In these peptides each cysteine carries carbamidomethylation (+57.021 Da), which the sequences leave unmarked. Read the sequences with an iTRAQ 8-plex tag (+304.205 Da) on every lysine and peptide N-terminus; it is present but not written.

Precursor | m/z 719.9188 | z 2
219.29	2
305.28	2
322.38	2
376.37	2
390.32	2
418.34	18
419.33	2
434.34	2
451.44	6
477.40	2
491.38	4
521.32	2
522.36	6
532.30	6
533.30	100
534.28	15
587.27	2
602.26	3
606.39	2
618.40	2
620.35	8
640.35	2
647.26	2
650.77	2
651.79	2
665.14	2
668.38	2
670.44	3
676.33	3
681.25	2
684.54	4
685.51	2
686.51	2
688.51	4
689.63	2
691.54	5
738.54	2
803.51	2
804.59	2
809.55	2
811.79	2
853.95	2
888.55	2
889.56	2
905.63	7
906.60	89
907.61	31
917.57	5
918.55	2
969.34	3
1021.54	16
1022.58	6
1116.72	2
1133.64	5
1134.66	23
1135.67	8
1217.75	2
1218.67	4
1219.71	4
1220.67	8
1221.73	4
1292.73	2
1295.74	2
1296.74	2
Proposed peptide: IDPASEAK
Match confidence: 0.99
Alternative assignments: none found
Modified residues: only the fixed ones
Calculated mass: 1437.8289 Da
Intensity explained: 64%
Bond coverage: 4 of 7
Observed mass: 1437.823 Da
Labelled peaks:
219.29	2 ?
305.28	2 ?
322.38	2 ?
376.37	2 ?
390.32	2 a1+
418.34	18 b1+
419.33	2 b1+ M+1
434.34	2 ?
451.44	6 y1+
477.40	2 ?
491.38	4 ?
521.32	2 ?
522.36	6 y2+
532.30	6 ?
533.30	100 b2+
534.28	15 b2+ M+1
587.27	2 ?
602.26	3 ?
606.39	2 ?
618.40	2 ?
620.35	8 ?
640.35	2 ?
647.26	2 ?
650.77	2 ?
651.79	2 ?
665.14	2 ?
668.38	2 ?
670.44	3 ?
676.33	3 ?
681.25	2 ?
684.54	4 ?
685.51	2 ?
686.51	2 ?
688.51	4 ?
689.63	2 ?
691.54	5 ?
738.54	2 ?
803.51	2 ?
804.59	2 ?
809.55	2 ?
811.79	2 ?
853.95	2 ?
888.55	2 y6-H2O+
889.56	2 ?
905.63	7 ?
906.60	89 y6+
907.61	31 y6+ M+1
917.57	5 b6+
918.55	2 b6+ M+1
969.34	3 ?
1021.54	16 y7+
1022.58	6 y7+ M+1
1116.72	2 ?
1133.64	5 ?
1134.66	23 ?
1135.67	8 ?
1217.75	2 ?
1218.67	4 ?
1219.71	4 ?
1220.67	8 ?
1221.73	4 ?
1292.73	2 ?
1295.74	2 ?
1296.74	2 ?

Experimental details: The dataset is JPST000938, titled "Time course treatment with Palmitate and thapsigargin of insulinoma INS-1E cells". The sample is from Rattus rattus. Sample conditions: material: INS-1E insulinoma cells; strain: INS-1E. Proteins were cut into peptides with trypsin. The measurements used LTQ Orbitrap Velos as the mass spectrometer and CID for fragmentation. Fragment masses are of low resolution, good to about 0.5 m/z.